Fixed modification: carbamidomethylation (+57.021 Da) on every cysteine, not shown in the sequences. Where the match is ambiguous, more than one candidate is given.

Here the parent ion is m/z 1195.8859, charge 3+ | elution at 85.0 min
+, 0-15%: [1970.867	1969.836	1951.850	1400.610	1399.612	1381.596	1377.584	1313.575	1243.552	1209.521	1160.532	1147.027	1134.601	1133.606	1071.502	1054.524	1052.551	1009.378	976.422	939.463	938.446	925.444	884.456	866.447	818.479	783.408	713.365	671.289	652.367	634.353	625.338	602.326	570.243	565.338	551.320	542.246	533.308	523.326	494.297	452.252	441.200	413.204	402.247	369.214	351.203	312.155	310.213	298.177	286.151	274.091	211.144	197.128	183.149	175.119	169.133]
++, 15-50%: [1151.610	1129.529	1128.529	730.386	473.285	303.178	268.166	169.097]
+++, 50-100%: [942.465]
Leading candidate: GPSPLVTMTPAVPAVTPVDEES(ph)SDGEPDQEAVQR [0.45]; alternatively GPSPLVTMTPAVPAVTPVDEESS(ph)DGEPDQEAVQR [0.30]; alternatively GPSPLVTMTPAVPAVT(ph)PVDEESSDGEPDQEAVQR [0.20]
The doubt is over which residue is modified.
From protein: Serine/threonine-protein kinase SIK3 (Sik3, Q6P4S6); Organism: Mus musculus; Observed mass: 3584.636 Da
Fragment assignments for the first candidate: int PA (169.097), int VP-CO (169.133), y1 (175.119), int PL-CO (183.149), int VP (197.128), int PL (211.144), int PAV (268.166), y2-NH3 (286.151), int SPL (298.177), y2 (303.178), int PLV (310.213), int PVD (312.155), int TPAV (369.214), y3 (402.247), int TPVD (413.204), int PVDE (441.200), b5 (452.252), y4 (473.285), int PSPLV (494.297), a6 (523.326), b6-H2O (533.308), b6 (551.320), int PAVTPV (565.338), int PVDEE (570.243), y5 (602.326), b7-H2O (634.353), b7 (652.367), y6-NH3 (713.365), y6 (730.386), b8 (783.408), b9-H2O (866.447), b9 (884.456), y8-NH3 (925.444), y8 (942.465), b11 (1052.551), y9 (1071.502), y10 (1128.529), y10 isotope (1129.529), b12-H2O (1133.606), b12-H2O isotope (1134.601), b12 (1151.610), y11 (1243.552), y13-H3PO4 (1399.612), y13-H3PO4 isotope (1400.610)

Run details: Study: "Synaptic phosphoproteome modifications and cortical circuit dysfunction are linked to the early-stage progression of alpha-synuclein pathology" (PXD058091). organism=Mus musculus. Sample details: strain: C57; material: sensorimotor cortex homogenate; treatment: alpha-synuclein preformed fibrils; time: 3 months post-injection; extract: phosphopeptide enrichment (PolyMAC). The digestion used trypsin. The mass spectrometer used was Orbitrap Fusion Lumos, with HCD as the fragmentation method.